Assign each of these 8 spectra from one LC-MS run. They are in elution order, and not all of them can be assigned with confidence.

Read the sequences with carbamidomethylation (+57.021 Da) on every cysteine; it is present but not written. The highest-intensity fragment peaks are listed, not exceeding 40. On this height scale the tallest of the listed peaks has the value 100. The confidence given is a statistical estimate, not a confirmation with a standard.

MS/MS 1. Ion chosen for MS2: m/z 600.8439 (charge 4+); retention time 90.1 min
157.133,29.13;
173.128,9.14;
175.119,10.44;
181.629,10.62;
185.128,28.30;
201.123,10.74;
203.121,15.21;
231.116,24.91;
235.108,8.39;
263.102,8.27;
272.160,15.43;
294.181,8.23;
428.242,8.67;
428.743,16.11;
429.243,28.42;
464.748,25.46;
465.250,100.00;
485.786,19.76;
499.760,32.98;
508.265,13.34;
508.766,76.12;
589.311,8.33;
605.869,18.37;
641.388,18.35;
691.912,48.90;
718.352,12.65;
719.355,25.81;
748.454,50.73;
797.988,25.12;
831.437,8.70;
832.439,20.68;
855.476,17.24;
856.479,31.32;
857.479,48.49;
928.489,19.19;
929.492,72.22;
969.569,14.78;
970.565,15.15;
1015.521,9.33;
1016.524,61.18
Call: FDSLETLVLTAPDRPKPLLFK (probable)
PTMs: none
Theoretical neutral mass: 2399.3464 Da
Error: +0.0 ppm
Backbone bonds with an ion: 8 of 20
Source protein: UDP-glucose:glycoprotein glucosyltransferase 1 (Uggt1, A0A9J7EYJ7)
Stretches of unproven order: F1-D2, S3-L4, E5-L7, P12-L19, F20-K21
Assignments: [(235.108, "a2"), (263.102, "b2"), (294.181, "y2"), (605.869, "y10^2"), (641.388, "y11^2"), (691.912, "y12^2"), (748.454, "y13^2"), (797.988, "y14^2"), (969.569, "y17^2")]

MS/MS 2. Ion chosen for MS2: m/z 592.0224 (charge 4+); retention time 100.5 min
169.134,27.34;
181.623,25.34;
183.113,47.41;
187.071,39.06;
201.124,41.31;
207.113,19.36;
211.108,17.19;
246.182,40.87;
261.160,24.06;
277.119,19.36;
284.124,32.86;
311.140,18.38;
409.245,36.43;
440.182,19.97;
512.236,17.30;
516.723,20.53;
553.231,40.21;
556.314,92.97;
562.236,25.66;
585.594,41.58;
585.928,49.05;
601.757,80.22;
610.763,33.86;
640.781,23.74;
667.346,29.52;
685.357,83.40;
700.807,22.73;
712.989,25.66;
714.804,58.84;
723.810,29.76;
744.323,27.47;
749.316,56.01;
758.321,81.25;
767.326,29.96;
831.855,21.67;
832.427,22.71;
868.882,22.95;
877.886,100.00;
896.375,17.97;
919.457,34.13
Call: EVGEPVPFTEPPESFEFYVK with a calcium ion in place of two protons (+37.947 Da) (unlocalised) (uncertain)
Assignments: [(201.124, "a2"), (211.108, "b2-H2O"), (246.182, "y2"), (284.124, "int GEP"), (409.245, "y3"), (440.182, "int EFY"), (512.236, "b5"), (556.314, "y4"), (667.346, "y5-H2O"), (685.357, "y5"), (832.427, "y6"), (868.882, "y14-H2O^2"), (877.886, "y14^2"), (919.457, "y7")]

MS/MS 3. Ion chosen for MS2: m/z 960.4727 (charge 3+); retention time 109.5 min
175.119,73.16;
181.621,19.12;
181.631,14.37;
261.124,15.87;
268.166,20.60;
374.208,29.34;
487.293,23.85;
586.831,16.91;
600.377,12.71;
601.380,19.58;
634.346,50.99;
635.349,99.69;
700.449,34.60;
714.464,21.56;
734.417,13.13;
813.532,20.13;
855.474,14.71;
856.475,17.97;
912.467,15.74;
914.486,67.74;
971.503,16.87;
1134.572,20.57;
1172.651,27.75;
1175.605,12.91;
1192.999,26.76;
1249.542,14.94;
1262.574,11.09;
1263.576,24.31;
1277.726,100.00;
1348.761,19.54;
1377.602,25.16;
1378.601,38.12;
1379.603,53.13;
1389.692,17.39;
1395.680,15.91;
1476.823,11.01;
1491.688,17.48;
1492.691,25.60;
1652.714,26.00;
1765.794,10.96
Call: TEAGAQSELENALGIGGFGYPAMAAINAR (uncertain)
Assignments: [(175.119, "y1"), (914.486, "y9"), (1134.572, "y11"), (1395.680, "y14")]

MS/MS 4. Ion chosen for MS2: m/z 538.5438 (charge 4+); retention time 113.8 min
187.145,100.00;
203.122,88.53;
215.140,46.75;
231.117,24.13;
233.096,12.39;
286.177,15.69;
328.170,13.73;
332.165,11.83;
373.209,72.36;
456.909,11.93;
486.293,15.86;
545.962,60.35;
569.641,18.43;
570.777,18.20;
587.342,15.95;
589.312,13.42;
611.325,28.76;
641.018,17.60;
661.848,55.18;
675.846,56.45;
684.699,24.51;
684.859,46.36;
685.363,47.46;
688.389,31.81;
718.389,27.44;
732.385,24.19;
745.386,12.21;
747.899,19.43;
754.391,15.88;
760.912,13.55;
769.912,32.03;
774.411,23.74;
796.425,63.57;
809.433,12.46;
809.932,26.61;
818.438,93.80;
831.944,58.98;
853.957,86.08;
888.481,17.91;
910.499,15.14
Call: no reliable match

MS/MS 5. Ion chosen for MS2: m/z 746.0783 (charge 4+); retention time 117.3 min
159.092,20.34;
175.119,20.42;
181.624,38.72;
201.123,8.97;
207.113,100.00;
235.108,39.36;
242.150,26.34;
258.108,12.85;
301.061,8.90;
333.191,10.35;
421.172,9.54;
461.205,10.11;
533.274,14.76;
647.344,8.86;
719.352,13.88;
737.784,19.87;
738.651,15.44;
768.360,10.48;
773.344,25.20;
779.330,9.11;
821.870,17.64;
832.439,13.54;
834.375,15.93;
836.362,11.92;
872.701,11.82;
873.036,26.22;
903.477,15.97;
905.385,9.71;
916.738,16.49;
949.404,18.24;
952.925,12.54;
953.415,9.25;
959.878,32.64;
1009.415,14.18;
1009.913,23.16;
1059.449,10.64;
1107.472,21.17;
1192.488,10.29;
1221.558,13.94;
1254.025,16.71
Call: SFIQEYPVVSIEDPFDQDDWEAWK plus a calcium ion in place of two protons (+37.947 Da), site not determined (uncertain)
Assignments: [(159.092, "immonium W"), (201.123, "int SI"), (207.113, "a2"), (235.108, "b2"), (242.150, "int IQ"), (258.108, "int QE"), (333.191, "y2"), (421.172, "int QEY"), (533.274, "y4"), (719.352, "y5"), (768.360, "b6"), (834.375, "y6"), (949.404, "y7"), (959.878, "y15^2"), (1009.415, "y16^2"), (1009.913, "y16^2 M+1"), (1059.449, "y8-H2O"), (1107.472, "y18^2"), (1192.488, "y9")]

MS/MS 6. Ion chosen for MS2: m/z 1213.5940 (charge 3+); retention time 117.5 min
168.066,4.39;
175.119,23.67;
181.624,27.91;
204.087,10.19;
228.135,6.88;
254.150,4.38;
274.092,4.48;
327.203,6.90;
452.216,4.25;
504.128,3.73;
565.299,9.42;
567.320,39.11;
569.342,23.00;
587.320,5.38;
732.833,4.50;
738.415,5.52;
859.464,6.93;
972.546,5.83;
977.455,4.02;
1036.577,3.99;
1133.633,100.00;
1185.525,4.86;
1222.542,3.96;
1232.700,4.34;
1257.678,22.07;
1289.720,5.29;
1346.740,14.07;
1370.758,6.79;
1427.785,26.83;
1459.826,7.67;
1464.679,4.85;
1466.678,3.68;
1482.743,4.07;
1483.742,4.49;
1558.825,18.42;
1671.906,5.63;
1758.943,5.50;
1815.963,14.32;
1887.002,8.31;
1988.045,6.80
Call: ATVFSVEQDNMLEMADAYYLGGVPPEQLPPSLR at M+1 (probable)
PTMs: none
Theoretical neutral mass: 3636.7480 Da
Backbone bonds with an ion: 11 of 32
Stretches of unproven order: A1-D9, N10-M11, L12-E13, M14-Y19, P25-L28, P29-L32
Assignments: [(175.119, "y1"), (228.135, "y4-NH3^2"), (254.150, "b3-H2O"), (327.203, "int LGGV"), (452.216, "int PPEQ"), (565.299, "int PPEQL"), (567.320, "y10^2"), (569.342, "y5"), (587.320, "b6-H2O"), (977.455, "b9"), (1036.577, "y9"), (1133.633, "y10"), (1222.542, "b11"), (1232.700, "y11"), (1289.720, "y12"), (1346.740, "y13"), (1459.826, "y14"), (1464.679, "b13")]

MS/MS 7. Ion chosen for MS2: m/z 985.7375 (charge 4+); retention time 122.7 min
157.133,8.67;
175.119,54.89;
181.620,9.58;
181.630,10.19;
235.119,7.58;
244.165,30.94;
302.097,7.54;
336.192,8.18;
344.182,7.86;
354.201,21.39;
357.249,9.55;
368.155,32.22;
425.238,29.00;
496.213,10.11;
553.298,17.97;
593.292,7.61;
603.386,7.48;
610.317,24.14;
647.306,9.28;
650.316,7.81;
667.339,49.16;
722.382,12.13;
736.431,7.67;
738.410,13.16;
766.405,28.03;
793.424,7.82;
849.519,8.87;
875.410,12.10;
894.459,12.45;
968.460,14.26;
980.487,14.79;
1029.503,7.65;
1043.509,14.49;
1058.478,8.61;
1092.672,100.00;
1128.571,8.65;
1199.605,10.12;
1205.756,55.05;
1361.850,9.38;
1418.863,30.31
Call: ALEAFDLDPAQWGVNVQPYSGSPANLAAYTALLQPHD (probable)
PTMs: none
Theoretical neutral mass: 3938.9115 Da
Error: +2.4 ppm
Backbone bonds with an ion: 10 of 36
Source protein: Serine hydroxymethyltransferase (Shmt2, G3HW36)
Stretches of unproven order: A1-D6, L7-D8, P9-A10, Q11-L26, A28-Y29, P35-D37
Assignments: [(157.133, "a2"), (368.155, "y3"), (496.213, "y4"), (647.306, "b6"), (722.382, "y6"), (793.424, "y7"), (875.410, "b8"), (894.459, "y8"), (1043.509, "b10"), (1128.571, "y10"), (1199.605, "y11")]

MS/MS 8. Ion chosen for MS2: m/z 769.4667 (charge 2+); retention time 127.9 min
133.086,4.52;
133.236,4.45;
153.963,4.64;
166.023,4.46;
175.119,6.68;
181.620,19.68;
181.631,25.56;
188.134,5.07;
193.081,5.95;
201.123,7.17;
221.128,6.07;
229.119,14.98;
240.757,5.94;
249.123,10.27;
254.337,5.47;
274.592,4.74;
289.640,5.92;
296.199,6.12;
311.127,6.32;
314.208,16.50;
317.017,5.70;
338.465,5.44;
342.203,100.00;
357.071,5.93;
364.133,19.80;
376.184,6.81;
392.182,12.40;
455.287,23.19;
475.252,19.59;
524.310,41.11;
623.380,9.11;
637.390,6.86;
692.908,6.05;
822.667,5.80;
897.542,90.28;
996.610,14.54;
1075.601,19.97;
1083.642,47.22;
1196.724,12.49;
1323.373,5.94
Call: [Formyl]-SILLSVPLLVVDNK (uncertain) / S[Formyl]ILLSVPLLVVDNK (outside chance)
The peaks do not settle the modification site.
Source protein: Coatomer subunit alpha (Copa, G3H7Y0)
Assignments (best match): [(201.123, "a2"), (229.119, "b2"), (314.208, "a3"), (342.203, "b3"), (376.184, "y3"), (455.287, "b4"), (475.252, "y4"), (524.310, "b5-H2O"), (623.380, "b6-H2O"), (637.390, "int PLLVVD"), (897.542, "y8"), (996.610, "y9"), (1083.642, "y10"), (1196.724, "y11")]

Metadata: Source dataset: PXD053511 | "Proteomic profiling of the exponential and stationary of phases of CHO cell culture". The sample is from Cricetulus griseus. Sample details: strain: CHO-K1GS (non-antibody producing); material: cell pellet; medium: CD FortiCHO with 4 mM L-glutamine; treatment: cycloheximide before harvest; dose: 100 µg/ml for 5 min; time: 96 h (exponential phase). The digestion used trypsin. Instrument = Orbitrap Eclipse; fragmentation = HCD.